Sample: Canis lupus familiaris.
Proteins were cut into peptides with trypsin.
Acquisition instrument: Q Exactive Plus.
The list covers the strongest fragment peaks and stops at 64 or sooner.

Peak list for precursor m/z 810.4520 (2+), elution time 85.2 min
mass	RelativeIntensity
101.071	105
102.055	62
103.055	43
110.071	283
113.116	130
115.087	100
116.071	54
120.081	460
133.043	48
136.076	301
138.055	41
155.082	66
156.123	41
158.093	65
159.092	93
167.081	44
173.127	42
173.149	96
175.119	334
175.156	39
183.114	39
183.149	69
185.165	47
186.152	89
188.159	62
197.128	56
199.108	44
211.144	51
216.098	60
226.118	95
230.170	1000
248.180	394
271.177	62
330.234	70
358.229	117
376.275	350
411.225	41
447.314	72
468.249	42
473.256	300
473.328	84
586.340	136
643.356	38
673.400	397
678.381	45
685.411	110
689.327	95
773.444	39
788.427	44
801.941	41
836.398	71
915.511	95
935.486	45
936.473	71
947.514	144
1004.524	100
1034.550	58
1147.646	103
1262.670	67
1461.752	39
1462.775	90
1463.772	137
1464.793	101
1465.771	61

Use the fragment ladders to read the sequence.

Neutral precursor mass: 1618.889 Da, from m/z 810.4520 at charge 2+.

y series, reading in from the C-terminus, initial value water plus a proton (19.018):
y1 175.119: +156.101 = R
y 673.400: +498.281 = an open gap
y 788.427: +115.027 = D
y 935.486: +147.059 = F
y 1147.646: +212.160 = maybe L/I + V; order not shown
y 1262.670: +115.024 = D
Step from the final y ion to the whole peptide (MH+): 357.23 = Q with the terminal +229.16

The b ions, taken from the N-terminus, build up from a proton (1.007):
b1 358.229: +357.222 = Q with the terminal +229.16
b2 473.256: +115.027 = D
b3 586.340: +113.084 = L/I
b4 685.411: +99.071 = V
b 1004.524: +319.113 = an open gap

b 1004.524 plus y 673.400 differs from the neutral mass plus two protons by 57.02 = G
b 1004.524 plus y 175.119 differs from the neutral mass plus two protons by 441.26 = an open gap

Reading, N- to C-terminus: (tmt)-QDLVFDG[441.26]R (unresolved stretches are given as masses). L = Leu or Ile.

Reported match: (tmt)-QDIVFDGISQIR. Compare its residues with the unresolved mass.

The gap of 441.26 is ISQI, calculated 441.259.
The peptide's calculated mass is 1618.888 Da.

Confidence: 99%
Interpreted peaks: immonium Q at 101.071, immonium F at 120.081, y(1)-NH3 at 158.093, y(1) at 175.119, whole tag at 230.170, y(2)-NH3 at 271.177, a(1) at 330.234, b(1) at 358.229, y(8)++ at 468.249, b(2) at 473.256, b(3) at 586.340, y(6) at 673.400, b(4) at 685.411, y(7) at 788.427, precursor-NH3++ at 801.941, y(8) at 935.486, b(7) at 1004.524, y(10) at 1147.646, y(11) at 1262.670